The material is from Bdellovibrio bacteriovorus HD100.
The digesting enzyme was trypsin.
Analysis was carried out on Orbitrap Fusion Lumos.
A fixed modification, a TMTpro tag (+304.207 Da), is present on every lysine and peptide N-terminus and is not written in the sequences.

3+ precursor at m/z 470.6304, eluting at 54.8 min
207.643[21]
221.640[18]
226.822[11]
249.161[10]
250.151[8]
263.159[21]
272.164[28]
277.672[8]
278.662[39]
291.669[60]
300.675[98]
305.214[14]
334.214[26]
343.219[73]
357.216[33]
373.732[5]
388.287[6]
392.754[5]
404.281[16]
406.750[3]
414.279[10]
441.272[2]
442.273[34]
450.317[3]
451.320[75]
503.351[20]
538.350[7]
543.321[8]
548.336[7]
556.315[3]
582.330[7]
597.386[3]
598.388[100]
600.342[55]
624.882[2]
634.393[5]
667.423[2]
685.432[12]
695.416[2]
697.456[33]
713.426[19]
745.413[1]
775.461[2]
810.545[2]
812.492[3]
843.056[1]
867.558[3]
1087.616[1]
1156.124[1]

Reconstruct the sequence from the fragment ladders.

A precursor at m/z 470.6304 with charge 3+ means a neutral mass of 1408.869 Da.

In the y series, reading runs from the C-terminus and begins at water plus a proton (19.018):
y1 451.320: +432.302 = K(+304.21)
y2 598.388: +147.068 = F
y3 697.456: +99.068 = V
y4 810.545: +113.089 = L/I
y5 867.558: +57.013 = G
From: last y ion; to: whole peptide (MH+); difference: 542.32 = a gap that could be H + T, after taking off the terminal +304.21

The b ions, taken from the N-terminus, build up from a proton (1.007):
b1 442.273: +441.266 = H with the terminal +304.21
b2 543.321: +101.048 = T
b3 600.342: +57.021 = G
b4 713.426: +113.084 = L/I
b5 812.492: +99.066 = V
MH+ less water exceeds the last b ion by 579.37, corresponding to a gap that could be F + K(+304.21)

The sequence assigned to this spectrum is HTGIVFK, and its computed mass is 1408.869 Da. The ladders do not distinguish L from I.

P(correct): 99%
Marked peaks: 451.320 y1 | 598.388 y2 | 697.456 y3 | 810.545 y4 | 867.558 y5 | 442.273 b1 | 221.640 b1^2 | 543.321 b2 | 272.164 b2^2 | 600.342 b3 | 300.675 b3^2 | 713.426 b4 | 357.216 b4^2 | 812.492 b5 | 406.750 b5^2 | 263.159 b2-H2O^2 | 582.330 b3-H2O | 291.669 b3-H2O^2 | 695.416 b4-H2O | 414.279 a1 | 685.432 a4 | 305.214 tag ion